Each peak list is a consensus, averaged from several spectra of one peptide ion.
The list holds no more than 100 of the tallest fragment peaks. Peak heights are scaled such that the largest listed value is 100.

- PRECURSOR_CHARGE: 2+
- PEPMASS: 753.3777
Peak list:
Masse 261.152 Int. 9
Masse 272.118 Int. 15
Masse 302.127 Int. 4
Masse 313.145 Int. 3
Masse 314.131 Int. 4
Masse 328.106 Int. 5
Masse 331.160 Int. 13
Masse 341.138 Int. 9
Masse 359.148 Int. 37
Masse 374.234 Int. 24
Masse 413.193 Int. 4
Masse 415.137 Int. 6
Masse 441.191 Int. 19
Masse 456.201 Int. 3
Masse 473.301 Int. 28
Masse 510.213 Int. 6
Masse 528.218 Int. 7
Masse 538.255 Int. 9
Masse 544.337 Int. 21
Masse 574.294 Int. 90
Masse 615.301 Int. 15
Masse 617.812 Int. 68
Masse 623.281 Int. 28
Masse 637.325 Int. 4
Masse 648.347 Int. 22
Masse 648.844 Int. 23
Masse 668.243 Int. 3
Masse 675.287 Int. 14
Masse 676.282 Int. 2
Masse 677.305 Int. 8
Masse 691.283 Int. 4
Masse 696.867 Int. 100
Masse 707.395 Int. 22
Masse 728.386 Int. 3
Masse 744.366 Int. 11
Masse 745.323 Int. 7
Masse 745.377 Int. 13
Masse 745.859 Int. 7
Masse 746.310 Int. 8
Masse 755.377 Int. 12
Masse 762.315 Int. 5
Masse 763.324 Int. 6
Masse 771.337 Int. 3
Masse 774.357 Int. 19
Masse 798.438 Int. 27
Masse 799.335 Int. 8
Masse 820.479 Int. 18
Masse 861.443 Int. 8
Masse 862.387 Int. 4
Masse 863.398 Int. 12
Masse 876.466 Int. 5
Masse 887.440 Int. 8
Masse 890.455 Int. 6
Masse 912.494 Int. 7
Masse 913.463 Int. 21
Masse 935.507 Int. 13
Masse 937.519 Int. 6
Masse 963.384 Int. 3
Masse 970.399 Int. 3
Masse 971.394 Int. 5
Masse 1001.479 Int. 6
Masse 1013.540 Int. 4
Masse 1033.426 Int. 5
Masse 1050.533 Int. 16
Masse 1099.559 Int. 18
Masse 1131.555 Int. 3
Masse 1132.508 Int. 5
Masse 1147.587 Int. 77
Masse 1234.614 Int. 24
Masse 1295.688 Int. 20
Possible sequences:
* GDVSPDDLYAVINK (confidence 0.99)
Modifications: none
Chemical formula: C66H104N16O24
Calculated mass: 1504.7409 Da
Backbone bonds with an ion: 10 of 13
Peak identities:
261.152: y2
272.118: b3
302.127: internal DVS
328.106: internal PDD
331.160: a4
341.138: b4-H2O
359.148: b4
374.234: y3
415.137: internal SPDD
441.191: internal PDDL
456.201: b5
473.301: y4
544.337: y5
574.294: y10++
617.812: y11++
668.243: b7-H2O
675.287: internal PDDLYA
676.282: internal PDDLYA iso1
707.395: y6
744.366: prec-H2O++
771.337: a8
799.335: b8
820.479: y7
935.507: y8
1033.426: b10
1050.533: y9
1132.508: b11
1147.587: y10
1234.614: y11

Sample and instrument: The sample under study is from Zea mays. Fragmentation by CID.